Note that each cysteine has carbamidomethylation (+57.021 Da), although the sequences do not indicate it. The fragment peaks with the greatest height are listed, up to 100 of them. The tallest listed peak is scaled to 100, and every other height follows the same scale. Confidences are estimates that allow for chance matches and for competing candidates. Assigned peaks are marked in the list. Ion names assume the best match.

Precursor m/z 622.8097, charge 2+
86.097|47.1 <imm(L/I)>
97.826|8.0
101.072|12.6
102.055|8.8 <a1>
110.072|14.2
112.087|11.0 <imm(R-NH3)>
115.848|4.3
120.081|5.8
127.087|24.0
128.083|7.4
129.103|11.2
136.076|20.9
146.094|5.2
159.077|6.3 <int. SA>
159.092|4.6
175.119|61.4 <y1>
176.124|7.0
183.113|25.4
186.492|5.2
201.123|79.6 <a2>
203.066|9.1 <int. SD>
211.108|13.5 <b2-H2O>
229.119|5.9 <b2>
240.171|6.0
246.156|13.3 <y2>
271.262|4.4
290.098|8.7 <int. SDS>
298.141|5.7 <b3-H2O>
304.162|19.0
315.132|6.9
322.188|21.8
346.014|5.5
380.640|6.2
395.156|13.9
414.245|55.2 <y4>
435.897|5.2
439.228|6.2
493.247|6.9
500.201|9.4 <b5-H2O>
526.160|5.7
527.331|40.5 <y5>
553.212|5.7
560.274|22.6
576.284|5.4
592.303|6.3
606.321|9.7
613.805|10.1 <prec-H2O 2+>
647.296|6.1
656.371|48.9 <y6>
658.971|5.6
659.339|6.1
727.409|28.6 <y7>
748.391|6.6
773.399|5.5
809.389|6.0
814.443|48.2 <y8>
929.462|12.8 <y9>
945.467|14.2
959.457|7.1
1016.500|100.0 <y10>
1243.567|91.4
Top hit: EVSDSAELPAAR
Probability: 99%
Formula: C51H85N15O21 | Precursor error: +0.3 ppm | Backbone bonds with an ion: 9 of 11 | Observed mass: 1243.605 Da | Order not fixed by the main ion series: E1-V2, P9-A10

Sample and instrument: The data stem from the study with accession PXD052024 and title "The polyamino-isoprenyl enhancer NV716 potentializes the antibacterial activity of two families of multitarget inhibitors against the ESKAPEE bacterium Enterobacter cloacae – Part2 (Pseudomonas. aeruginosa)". Sampled organism(s): Pseudomonas aeruginosa BWHPSA046. Recorded for this sample: strain: PAO1; material: total cell lysate; extract: streptavidin enrichment of desthiobiotin-clicked proteins. enzyme=trypsin. Analysis was carried out on Q Exactive Plus. These are deconvoluted peaks, so an ion of higher charge, the precursor included, can appear at its 1+ m/z.